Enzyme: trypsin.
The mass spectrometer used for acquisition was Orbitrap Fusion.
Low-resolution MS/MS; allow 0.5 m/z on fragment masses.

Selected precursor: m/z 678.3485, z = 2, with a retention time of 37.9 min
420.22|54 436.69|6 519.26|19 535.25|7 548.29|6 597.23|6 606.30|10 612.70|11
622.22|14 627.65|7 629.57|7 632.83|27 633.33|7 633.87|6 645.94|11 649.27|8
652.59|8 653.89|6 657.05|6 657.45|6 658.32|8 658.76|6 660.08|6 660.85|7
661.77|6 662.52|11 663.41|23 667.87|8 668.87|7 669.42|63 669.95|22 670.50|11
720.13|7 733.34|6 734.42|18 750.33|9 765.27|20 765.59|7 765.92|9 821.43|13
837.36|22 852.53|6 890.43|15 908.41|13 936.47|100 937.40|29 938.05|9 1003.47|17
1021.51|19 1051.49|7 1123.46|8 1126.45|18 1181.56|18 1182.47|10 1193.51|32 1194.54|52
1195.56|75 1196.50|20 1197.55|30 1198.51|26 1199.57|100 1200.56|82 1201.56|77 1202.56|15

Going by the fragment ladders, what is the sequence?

The precursor is at m/z 678.3485, its charge is 2+, and its neutral mass is 1354.682 Da.

Reading from the C-terminal end, the y series starts at water plus a proton (19.018):
y? 535.25: +516.23 = a gap, not read here
y? 622.22: +86.97 = S
y? 750.33: +128.11 = Q
y? 837.36: +87.03 = S
y? 936.47: +99.11 = V
Step from the last y ion to MH+: 419.22 = D with the terminal +304.21

b ions read from the N-terminal end; the starting point is a proton (1.007):
b1 420.22: +419.21 = D with the terminal +304.21
b2 519.26: +99.04 = V
b3 606.30: +87.04 = S
b4 734.42: +128.12 = Q
b5 821.43: +87.01 = S
b6 908.41: +86.98 = S
b7 1021.51: +113.10 = L/I
b8 1181.56: +160.05 = C(+57.02)
Last b -> MH+ - H2O (whole peptide): 156.12 = R

We match the spectrum to (+304.21)-DVSQSSIC(+57.02)R, calculated mass 1354.684 Da. The masses do not tell L from I, so that choice is not read from the ladders.

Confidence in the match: firm
Ion assignments:
m/z 420.22: b1
m/z 519.26: b2
m/z 535.25: y4
m/z 606.30: b3
m/z 622.22: y5
m/z 669.42: precursor-H2O++
m/z 733.34: y6-NH3
m/z 734.42: b4
m/z 750.33: y6
m/z 821.43: b5
m/z 837.36: y7
m/z 890.43: b6-H2O
m/z 908.41: b6
m/z 936.47: y8
m/z 937.40: y8 isotope
m/z 1003.47: b7-H2O
m/z 1021.51: b7
m/z 1181.56: b8
m/z 1182.47: b8 isotope